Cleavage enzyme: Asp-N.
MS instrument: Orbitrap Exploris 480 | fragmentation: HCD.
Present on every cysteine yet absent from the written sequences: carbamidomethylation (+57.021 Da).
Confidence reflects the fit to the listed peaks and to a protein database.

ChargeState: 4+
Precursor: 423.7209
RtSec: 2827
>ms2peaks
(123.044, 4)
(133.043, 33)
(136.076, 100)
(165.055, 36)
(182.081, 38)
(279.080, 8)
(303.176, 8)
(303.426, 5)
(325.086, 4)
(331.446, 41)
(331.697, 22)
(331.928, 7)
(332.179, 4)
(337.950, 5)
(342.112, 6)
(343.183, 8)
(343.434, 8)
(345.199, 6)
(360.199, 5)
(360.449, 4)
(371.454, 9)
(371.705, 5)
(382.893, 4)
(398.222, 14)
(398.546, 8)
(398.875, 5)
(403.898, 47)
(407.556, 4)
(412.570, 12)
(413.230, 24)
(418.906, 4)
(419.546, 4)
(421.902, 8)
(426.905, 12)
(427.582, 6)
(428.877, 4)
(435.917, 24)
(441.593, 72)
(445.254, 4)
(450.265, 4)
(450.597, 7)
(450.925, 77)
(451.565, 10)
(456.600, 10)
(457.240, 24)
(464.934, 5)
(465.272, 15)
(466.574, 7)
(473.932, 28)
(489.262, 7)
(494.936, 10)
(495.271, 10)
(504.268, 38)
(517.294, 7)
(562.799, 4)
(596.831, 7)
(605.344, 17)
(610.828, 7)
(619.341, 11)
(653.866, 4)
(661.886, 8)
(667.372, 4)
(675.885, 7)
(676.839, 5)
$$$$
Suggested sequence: FRGRRYKCLICY
Posterior probability: 0.90
Competing matches: none close
Cleavages seen: 4 of 11
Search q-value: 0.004
Observed mass: 1690.854 Da
Residues the ladder does not order: F1-C8
Matched peaks:
133.043: imm(C(cam))
136.076: imm(Y)
182.081: y1+
342.112: y2+
413.230: b9+++
450.925: b10+++
504.268: b11+++
562.799: b8++
610.828: b9-NH3++
619.341: b9++
667.372: b10-NH3++
675.885: b10++